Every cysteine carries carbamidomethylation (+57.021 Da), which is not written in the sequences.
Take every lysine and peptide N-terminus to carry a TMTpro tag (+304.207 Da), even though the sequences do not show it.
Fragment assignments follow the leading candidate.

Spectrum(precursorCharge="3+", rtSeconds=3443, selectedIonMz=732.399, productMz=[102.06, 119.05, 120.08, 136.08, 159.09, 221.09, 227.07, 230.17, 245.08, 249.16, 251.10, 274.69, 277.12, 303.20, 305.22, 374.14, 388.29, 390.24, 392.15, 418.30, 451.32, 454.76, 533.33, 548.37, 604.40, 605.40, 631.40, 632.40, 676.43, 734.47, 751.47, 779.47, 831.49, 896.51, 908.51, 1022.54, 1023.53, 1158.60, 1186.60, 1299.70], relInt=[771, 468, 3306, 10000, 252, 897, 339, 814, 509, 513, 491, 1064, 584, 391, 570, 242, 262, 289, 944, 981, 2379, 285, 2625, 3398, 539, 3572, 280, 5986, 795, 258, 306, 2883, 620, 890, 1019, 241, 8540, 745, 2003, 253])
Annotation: 451.32 y1, 548.37 y2, 274.69 y2^2, 605.40 y3, 303.20 y3^2, 676.43 y4, 418.30 b1, 533.33 b2, 632.40 b3, 779.47 b4, 908.51 b5, 1023.53 b6, 1186.60 b7, 604.40 a3, 751.47 a4, 1158.60 a7, 221.09 int(YG), 227.07 int(ED-H2O), 245.08 int(ED), 277.12 int(FE), 374.14 int(FED-H2O), 392.15 int(FED), 102.06 immonium E, 120.08 immonium F, 136.08 immonium Y, 305.22 intact tag
Peptide candidates:
1. IDVFEDYIYGAGPK, 90%
Modifications: only the fixed ones | Molecular formula: C91[13C]14H157N17[15N]4O29 | Theoretical neutral mass: 2194.1807 Da | Bonds covered: 11 of 13 | Source protein: Low-density lipoprotein receptor-related protein 1B (Lrp1b, Q9JI18) | Protein positions: 4121-4134 | Protein's organism: Mus musculus | Observed mass: 2194.175 Da | Residues the ladder does not order: I8-G10

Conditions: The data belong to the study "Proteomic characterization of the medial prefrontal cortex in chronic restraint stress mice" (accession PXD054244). This one is from Mus musculus. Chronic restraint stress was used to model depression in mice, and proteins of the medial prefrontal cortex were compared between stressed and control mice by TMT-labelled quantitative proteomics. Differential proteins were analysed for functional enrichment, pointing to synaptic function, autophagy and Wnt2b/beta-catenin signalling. Conditions of this sample: material: medial prefrontal cortex. Proteins were digested with trypsin. Source instrument: Orbitrap Fusion Lumos.